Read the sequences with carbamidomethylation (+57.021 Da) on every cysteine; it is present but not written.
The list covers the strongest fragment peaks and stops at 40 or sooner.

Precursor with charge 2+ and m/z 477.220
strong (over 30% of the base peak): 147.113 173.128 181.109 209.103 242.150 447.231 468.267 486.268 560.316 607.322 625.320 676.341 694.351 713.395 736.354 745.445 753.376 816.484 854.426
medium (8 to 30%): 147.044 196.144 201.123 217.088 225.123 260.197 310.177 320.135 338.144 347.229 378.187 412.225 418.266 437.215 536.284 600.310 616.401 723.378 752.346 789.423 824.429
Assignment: DDYINASR
How sure: 0.90
PTMs: none
Molecular formula: C39H60N12O16
Calculated mass: 952.4250 Da
Bonds covered: 3 of 7
Protein: Tyrosine-protein phosphatase non-receptor type 23 (PTPN23, E1BIU7)
Precursor neutral mass: 952.425 Da
Residues whose order the peaks leave open: N5-R8
Peaks accounted for: 447.231 (y4); 560.316 (y5); 723.378 (y6)
Probable second peptide in the scan: HAEVVASIK, 2+, precursor 477.27. Ions: 147.113 (y1); 209.103 (b2); 260.197 (y2); 338.144 (b3); 347.229 (y3); 418.266 (y4); 437.215 (b4); 536.284 (b5); 607.322 (b6); 616.401 (y6); 694.351 (b7); 745.445 (y7); 816.484 (y8)

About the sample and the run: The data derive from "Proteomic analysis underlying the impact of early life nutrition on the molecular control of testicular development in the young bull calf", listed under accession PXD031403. Origin (species): Bos taurus. Holstein bull calves were fed a high or moderate plane of nutrition for the first 12 weeks of life. Testes parenchyma proteomes were compared to see how early life nutrition affects testicular development. The sample: material: testes parenchyma. Digestion: trypsin. Acquired on Q Exactive with HCD.